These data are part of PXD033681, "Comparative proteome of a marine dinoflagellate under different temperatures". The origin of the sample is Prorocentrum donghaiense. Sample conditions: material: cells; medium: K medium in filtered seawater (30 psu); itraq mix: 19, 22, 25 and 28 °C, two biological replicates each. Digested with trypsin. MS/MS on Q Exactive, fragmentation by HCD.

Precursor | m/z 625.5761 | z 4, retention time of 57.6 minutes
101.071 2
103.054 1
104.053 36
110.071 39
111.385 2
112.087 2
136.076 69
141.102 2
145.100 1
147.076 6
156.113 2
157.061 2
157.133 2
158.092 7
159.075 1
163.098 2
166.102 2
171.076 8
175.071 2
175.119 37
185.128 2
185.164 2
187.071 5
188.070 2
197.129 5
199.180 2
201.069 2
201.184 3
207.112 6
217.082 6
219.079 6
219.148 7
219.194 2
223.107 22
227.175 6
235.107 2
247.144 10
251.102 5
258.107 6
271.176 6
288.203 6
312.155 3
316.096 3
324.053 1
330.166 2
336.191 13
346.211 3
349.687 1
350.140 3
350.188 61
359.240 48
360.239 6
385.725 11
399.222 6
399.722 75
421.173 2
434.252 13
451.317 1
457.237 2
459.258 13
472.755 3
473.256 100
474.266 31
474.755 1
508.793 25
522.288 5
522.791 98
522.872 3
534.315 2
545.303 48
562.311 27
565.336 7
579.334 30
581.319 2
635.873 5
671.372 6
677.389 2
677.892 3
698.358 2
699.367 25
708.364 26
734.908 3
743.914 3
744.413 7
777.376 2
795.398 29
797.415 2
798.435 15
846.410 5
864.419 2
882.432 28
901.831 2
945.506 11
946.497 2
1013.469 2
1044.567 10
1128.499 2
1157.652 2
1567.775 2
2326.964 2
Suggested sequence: (itraq8)-EQHVFVILTDMSSYADALR (confidence 99%)
Monoisotopic mass: 2498.2782 Da; Bonds covered: 18 of 18; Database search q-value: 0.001; Observed mass: 2498.275 Da
Labelled peaks: 175.119 -> y1+, 288.203 -> y2+, 359.240 -> y3+, 474.266 -> y4+, 545.303 -> y5+, 708.364 -> y6+, 795.398 -> y7+, 882.432 -> y8+, 1013.469 -> y9+, 1128.499 -> y10+, 434.252 -> b1+, 562.311 -> b2+, 699.367 -> b3+, 350.188 -> b3++, 798.435 -> b4+, 399.722 -> b4++, 945.506 -> b5+, 473.256 -> b5++, 1044.567 -> b6+, 522.791 -> b6++, 1157.652 -> b7+, 579.334 -> b7++, 635.873 -> b8++, 743.914 -> b10++, 158.092 -> y1-NH3+, 271.176 -> y2-NH3+, 457.237 -> y4-NH3+, 777.376 -> y7-H2O+, 864.419 -> y8-H2O+, 677.389 -> b9-H2O++, 677.892 -> b9-NH3++, 734.908 -> b10-H2O++, 534.315 -> a2+, 671.372 -> a3+, 147.076 -> internal SS-CO, 157.061 -> internal SS-H2O, 157.133 -> internal AL-CO, 159.075 -> internal AD-CO, 175.071 -> internal SS, 185.128 -> internal AL, 187.071 -> internal AD, 199.180 -> internal IL-CO, 201.069 -> internal MS-H2O, 207.112 -> internal YA-CO, 217.082 -> internal TD, 219.079 -> internal MS, 219.148 -> internal VF-CO, 223.107 -> internal SY-CO, 227.175 -> internal IL, 235.107 -> internal YA, 247.144 -> internal VF, 251.102 -> internal SY, 258.107 -> internal ADA, 312.155 -> internal LTD-H2O, 330.166 -> internal LTD, 346.211 -> internal VFV, 421.173 -> internal YADA, 101.071 -> imm(Q), 104.053 -> imm(M), 110.071 -> imm(H), 112.087 -> imm(R-NH3), 136.076 -> imm(Y)